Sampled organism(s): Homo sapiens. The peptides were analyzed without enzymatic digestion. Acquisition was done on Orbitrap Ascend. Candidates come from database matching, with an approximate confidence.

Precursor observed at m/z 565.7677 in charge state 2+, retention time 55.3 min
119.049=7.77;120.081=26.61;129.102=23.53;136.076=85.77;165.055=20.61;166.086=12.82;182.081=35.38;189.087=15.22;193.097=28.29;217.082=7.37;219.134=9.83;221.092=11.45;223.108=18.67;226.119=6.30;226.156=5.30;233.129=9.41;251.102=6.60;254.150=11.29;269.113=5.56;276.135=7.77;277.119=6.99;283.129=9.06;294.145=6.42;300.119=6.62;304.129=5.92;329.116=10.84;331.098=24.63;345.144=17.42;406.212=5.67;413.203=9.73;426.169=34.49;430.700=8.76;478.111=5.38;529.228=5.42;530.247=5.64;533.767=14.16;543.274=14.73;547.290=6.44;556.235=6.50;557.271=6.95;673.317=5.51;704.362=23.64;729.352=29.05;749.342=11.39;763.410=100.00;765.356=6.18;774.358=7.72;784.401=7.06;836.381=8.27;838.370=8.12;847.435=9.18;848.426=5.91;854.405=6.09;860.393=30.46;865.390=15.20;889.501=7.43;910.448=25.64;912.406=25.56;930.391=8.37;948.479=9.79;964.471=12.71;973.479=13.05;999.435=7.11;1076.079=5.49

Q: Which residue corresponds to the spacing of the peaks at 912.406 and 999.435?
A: Peak-to-peak difference 87.029; matches serine (S), residue mass 87.032.

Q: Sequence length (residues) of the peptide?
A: Residue count: 9.

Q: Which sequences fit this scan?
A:
1. GYM(+15.99)PRQYSL (98%)

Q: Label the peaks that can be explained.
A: immonium Y (136.076), a2+ (193.097), y2+ (219.134), b2+ (221.092), b3-CH4SO+ (304.129), precursor-CH4SO++ (533.767), b6+ (749.342), y6+ (763.410), y7+ (910.448), b7+ (912.406), b8+ (999.435)

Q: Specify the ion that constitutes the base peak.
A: m/z 763.410 = y6+; the last 6 residues (PRQYSL), charge 1+.